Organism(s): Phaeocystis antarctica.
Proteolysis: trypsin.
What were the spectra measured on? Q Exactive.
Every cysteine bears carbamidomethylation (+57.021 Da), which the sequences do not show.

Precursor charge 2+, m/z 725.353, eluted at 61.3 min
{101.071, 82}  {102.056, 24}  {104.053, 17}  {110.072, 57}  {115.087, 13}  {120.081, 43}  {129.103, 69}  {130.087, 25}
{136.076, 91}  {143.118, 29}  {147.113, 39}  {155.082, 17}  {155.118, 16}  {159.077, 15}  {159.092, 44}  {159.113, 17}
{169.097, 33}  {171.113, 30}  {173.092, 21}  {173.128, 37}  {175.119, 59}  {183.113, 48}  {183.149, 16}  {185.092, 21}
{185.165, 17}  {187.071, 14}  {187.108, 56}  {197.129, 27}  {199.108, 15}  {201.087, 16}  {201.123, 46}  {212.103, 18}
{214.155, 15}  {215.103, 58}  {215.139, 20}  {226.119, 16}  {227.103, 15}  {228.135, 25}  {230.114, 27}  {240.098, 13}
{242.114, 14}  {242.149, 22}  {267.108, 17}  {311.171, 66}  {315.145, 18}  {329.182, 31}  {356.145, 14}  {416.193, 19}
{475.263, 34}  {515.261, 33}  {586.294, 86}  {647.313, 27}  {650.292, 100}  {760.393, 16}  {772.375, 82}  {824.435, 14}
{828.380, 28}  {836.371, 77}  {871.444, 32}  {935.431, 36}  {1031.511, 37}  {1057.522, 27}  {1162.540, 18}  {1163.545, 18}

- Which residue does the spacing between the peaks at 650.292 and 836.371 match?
  The residue mass of tryptophan (W) is 186.079, which matches the gap of 186.079.

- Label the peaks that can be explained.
    175.119 y1
  650.292 y6
  836.371 y7
  201.123 b2
  329.182 b3
  515.261 b4
  586.294 y6-CH4SO
  772.375 y7-CH4SO
  871.444 y8-CH4SO
  1057.522 y9-CH4SO
  183.113 b2-H2O
  311.171 b3-H2O
  173.128 a2
  242.114 internal-PSG
  416.193 internal-TQW
  101.071 Q immonium
  104.053 M immonium
  159.092 W immonium

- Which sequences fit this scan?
  VTQWVWPSGM[Oxidation]SR, 0.99